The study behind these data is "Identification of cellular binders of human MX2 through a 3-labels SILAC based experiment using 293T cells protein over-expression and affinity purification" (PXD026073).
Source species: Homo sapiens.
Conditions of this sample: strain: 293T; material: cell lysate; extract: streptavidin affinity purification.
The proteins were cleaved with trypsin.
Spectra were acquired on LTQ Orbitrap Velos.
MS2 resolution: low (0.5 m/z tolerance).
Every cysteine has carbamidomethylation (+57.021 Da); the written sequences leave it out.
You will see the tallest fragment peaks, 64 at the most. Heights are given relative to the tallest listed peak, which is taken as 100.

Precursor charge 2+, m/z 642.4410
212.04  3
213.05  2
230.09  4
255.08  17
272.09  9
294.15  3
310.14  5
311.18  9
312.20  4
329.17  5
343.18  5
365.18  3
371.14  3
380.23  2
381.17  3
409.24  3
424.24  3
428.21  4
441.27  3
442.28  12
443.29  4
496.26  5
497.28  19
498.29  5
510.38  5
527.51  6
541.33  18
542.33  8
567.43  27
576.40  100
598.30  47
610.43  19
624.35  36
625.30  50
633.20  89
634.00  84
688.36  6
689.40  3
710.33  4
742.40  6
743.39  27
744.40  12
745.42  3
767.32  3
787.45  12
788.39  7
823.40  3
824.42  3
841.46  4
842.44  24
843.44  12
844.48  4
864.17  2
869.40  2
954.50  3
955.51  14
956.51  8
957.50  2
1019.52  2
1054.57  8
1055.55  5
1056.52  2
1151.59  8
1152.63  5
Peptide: K[+4.0251]PVIVFVPSR[+6.0201]K[+4.0251]
Confidence: very high, 99%
Lower-ranked matches: none close
Formula: C55[13C]6H96[2H]8N16O13
Precursor mass error: +0.2 ppm
Matched intensity: 56%
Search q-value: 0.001
Taxon: Homo sapiens
Order not fixed by the main ion series: P8-K11
Matched peaks:
| m/z | ion |
|---|---|
| 497.28 | y4 |
| 743.39 | y6 +FV |
| 842.44 | y7 +V |
| 955.51 | y8 +I |
| 1054.57 | y9 +V |
| 1151.59 | y10 +P |
| 576.40 | y10^2 |
| 230.09 | b2 +K[+4.0251]P |
| 329.17 | b3 +V |
| 442.28 | b4 +I |
| 541.33 | b5 +V |
| 688.36 | b6 +F |
| 787.45 | b7 +V |
| 212.04 | b2-H2O |
| 311.18 | b3-H2O |
| 424.24 | b4-H2O |
| 954.50 | b9-NH3 |
| 567.43 | b10^2 or y10-H2O^2 |
| 633.20 | parent-H2O^2 |
| 443.29 | b4+i |
| 498.29 | y4+i |
| 542.33 | b5+i |
| 689.40 | b6+i |
| 744.40 | y6+i |
| 788.39 | b7+i |
| 843.44 | y7+i |
| 956.51 | y8+i |
| 1055.55 | y9+i |
| 1152.63 | y10+i |